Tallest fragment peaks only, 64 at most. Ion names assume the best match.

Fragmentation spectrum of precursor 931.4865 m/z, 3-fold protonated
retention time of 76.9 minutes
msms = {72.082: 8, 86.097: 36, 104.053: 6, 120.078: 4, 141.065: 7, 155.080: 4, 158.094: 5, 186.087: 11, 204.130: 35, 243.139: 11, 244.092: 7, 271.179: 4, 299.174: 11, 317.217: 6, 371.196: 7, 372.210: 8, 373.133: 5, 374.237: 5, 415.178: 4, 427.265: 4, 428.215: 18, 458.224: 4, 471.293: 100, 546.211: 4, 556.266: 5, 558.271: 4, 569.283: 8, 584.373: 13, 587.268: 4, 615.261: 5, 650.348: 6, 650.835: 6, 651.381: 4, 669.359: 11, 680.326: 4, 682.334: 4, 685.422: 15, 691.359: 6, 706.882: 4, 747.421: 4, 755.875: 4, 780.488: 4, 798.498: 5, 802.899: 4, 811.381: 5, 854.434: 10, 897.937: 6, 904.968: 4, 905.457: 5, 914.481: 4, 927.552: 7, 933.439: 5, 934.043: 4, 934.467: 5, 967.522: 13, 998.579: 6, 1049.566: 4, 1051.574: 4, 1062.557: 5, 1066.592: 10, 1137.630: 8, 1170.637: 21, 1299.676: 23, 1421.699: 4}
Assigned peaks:
- y3, 317.217
- y4, 374.237
- y5, 471.293
- y6, 584.373
- y7, 685.422
- y8, 798.498
- y9, 927.552
- y10, 998.579
- y12, 1170.637
- y13, 1299.676
- y13++, 650.348
- y14++, 706.882
- y21++, 1062.557
- b2, 186.087
- b3, 299.174
- b4, 428.215
- b5, 556.266
- b6, 669.359
- b8, 854.434
- b9, 967.522
- b10, 1066.592
- b11, 1137.630
- y8-H2O, 780.488
- y18-NH3++, 904.968
- b10-NH3, 1049.566
- a2, 158.094
- a3, 271.179
- int. PG, 155.080
- int. DQ, 244.092
- int. EN[+0.9840]GA, 373.133
- imm. V, 72.082
- imm. L/I, 86.097
Peptide call: NALEQLGQIVADQLEN[+0.9840]GAEITLPGIGK (very strong, 98%)
Mods: deamidation on N16
Calculated mass: 2791.4604 Da
Intensity explained: 68%
Bonds covered: 20 of 26
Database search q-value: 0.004
Species: Pseudomonas putida
Stretches of unproven order: N1-A2, G7-Q8, D12-Q13, N16-G17, I25-K27

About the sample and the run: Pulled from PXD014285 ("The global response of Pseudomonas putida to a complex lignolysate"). The sample was prepared from Pseudomonas putida KT2440. Recorded for this sample: strain: KT2440; material: cell pellet; time: 10 hours. The peptides result from digestion with trypsin. Data were collected on 6550 iFunnel Q-TOF LC/MS.